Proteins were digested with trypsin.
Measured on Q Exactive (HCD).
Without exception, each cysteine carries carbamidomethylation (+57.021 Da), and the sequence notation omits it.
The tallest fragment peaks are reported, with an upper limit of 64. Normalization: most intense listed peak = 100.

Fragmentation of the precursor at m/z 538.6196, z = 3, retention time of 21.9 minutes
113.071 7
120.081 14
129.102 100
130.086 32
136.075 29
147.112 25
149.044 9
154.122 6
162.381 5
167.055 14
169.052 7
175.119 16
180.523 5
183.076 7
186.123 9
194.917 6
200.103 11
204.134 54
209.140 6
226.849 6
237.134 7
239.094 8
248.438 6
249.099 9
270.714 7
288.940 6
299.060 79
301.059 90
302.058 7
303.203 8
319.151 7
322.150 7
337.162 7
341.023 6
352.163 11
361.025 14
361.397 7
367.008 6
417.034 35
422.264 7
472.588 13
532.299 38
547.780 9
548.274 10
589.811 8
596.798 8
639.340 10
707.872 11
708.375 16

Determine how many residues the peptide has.
Length: 15 residues.

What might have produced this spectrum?
#1 AQHVDLRATMSTVGK: 99%

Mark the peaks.
129.102: y1-H2O+ | 130.086: y1-NH3+ | 147.112: y1+ | 183.076: b2-NH3+ | 186.123: y2-H2O+ | 200.103: b2+ | 204.134: y2+ | 303.203: y3+ | 319.151: b3-H2O+ | 337.162: b3+ | 352.163: int. HVD | 532.299: y10++ | 589.811: y11++ | 596.798: b11-H2O++ | 639.340: y12++ | 707.872: y13++ | 708.375: y13++ isotope

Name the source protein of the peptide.
Bryoporin isoform X1 (LOC106607309, A0A1S3S5K1), residues 210 to 224.

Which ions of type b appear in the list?
b2 and b3.

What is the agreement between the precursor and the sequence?
theoretical_mz=538.6191; error=+0.9 ppm.